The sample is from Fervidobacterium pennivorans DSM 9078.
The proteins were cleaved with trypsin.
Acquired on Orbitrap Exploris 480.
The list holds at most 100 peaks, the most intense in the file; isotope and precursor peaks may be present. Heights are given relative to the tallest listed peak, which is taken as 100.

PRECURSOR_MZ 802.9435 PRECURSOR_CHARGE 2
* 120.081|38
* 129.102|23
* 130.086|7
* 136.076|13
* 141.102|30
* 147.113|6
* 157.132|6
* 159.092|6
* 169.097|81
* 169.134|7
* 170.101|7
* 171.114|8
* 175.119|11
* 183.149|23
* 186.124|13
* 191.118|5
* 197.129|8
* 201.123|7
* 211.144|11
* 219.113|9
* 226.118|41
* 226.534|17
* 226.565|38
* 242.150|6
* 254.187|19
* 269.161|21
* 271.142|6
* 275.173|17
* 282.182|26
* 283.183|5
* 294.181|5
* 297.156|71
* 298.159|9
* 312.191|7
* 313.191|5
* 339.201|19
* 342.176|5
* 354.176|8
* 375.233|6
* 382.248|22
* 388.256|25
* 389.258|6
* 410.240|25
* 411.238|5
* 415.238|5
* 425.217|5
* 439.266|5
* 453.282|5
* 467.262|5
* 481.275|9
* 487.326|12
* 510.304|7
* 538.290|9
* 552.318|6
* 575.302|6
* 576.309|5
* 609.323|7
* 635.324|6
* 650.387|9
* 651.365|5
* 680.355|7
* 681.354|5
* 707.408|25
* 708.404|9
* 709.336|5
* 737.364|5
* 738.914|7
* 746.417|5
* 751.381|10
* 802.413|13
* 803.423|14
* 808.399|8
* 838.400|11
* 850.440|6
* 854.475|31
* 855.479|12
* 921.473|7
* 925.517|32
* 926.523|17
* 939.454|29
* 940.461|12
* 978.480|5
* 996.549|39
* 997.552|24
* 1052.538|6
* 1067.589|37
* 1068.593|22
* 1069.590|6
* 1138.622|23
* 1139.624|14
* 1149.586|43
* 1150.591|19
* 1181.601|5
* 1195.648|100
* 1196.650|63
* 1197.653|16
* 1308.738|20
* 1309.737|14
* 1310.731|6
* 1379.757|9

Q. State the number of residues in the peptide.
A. A total of 18 residues.

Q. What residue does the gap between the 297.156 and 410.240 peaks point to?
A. The spacing comes out at 113.084. That corresponds to leucine or isoleucine (L/I), residue mass 113.084.

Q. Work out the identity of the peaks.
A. y1 (147.113) | y3 (275.173) | y4 (388.256) | y5 (487.326) | y6 (650.387) | y7 (707.408) | y8 (854.475) | y9 (925.517) | y10 (996.549) | y11 (1067.589) | y12 (1138.622) | y13 (1195.648) | y14 (1308.738) | y15 (1379.757) | y16++ (738.914) | b3 (226.118) | b4 (297.156) | b5 (410.240) | b6 (467.262) | y1-H2O (129.102) | y1-NH3 (130.086) | y2-NH3 (201.123) | a4 (269.161) | a5 (382.248) | a6 (439.266) | AP-CO internal (141.102) | AP internal (169.097) | IG internal (171.114) | AF-CO internal (191.118) | AF internal (219.113) | AIG internal (242.150) | GAAA internal (271.142) | PAI internal (282.182) | PAIG internal (339.201) | PAIGAA internal (481.275) | imm(F) (120.081) | imm(Y) (136.076) | AP internal iso1 (170.101) | PAI internal iso1 (283.183) | b4 iso1 (298.159) | y4 iso1 (389.258) | y8 iso1 (855.479) | y9 iso1 (926.523) | y10 iso1 (997.552) | y11 iso1 (1068.593) | y11 iso2 (1069.590) | y12 iso1 (1139.624) | y13 iso1 (1196.650) | y13 iso2 (1197.653) | y14 iso1 (1309.737) | y14 iso2 (1310.731)

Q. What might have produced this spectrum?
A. GAPAIGAAAAFGYVLGAK 99%

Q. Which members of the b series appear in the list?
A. b3, b4, b5 and b6.

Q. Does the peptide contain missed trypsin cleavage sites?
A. No site was missed.

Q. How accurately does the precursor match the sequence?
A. The theoretical value, m/z 802.9434, yields a relative error of +0.1 ppm.